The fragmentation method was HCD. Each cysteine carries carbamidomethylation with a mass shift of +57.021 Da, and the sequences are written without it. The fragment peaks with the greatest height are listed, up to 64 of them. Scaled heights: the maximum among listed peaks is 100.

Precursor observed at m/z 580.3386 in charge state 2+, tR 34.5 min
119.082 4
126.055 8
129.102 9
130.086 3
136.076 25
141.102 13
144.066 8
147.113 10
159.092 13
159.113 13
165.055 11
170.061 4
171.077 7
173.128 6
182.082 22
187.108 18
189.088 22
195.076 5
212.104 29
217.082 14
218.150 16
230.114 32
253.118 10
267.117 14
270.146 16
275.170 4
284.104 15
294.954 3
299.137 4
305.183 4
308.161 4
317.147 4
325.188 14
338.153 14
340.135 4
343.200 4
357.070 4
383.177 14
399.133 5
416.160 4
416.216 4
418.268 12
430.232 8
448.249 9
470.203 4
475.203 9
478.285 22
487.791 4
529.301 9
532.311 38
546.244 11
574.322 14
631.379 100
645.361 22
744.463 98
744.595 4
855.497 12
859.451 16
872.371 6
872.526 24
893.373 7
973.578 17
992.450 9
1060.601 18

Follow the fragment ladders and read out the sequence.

Given a precursor m/z of 580.3386 and a charge of 2+, the neutral mass equals 1158.663 Da.

y series, read from the C-terminus, beginning at water plus a proton (19.018):
y1 147.113: +128.095 = K
y2 218.150: +71.037 = A
y4 418.268: +200.118 = perhaps L/I + S, or T + V (order unknown)
y5 532.311: +114.043 = N
y6 631.379: +99.068 = V
y7 744.463: +113.084 = L/I
y8 872.526: +128.063 = Q
y9 973.578: +101.052 = T
y10 1060.601: +87.023 = S
Going from the last y ion to the whole peptide (MH+): 99.07 = V

From the N-terminus, the b series, with one proton (1.007) as its origin:
b2 187.108: +186.101 = perhaps S + V (order unknown)
b4 416.216: +229.108 = perhaps Q + T (order unknown)
b5 529.301: +113.085 = L/I

From these steps alone: VSTQLVN{200.118}AK. Leu and Ile weigh the same, so both are written L.

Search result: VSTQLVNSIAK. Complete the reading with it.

200.118 Da is SI, whose residues add up to 200.116.
Calculated mass 1158.661 Da; observed 1158.663 Da.

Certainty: near certain, 99%
Peak labels:
129.102	y1-H2O
130.086	y1-NH3
147.113	y1
159.113	a2
171.077	int ST-H2O
187.108	b2
189.088	int ST
212.104	int TQ-H2O
218.150	y2
230.114	int TQ
270.146	b3-H2O
299.137	int STQ-H2O
317.147	int STQ
325.188	int TQL-H2O
343.200	int TQL
416.216	b4
418.268	y4
430.232	int STQL
478.285	y9-H2O++
529.301	b5
532.311	y5
631.379	y6
744.463	y7
855.497	y8-NH3
872.526	y8
973.578	y9
1060.601	y10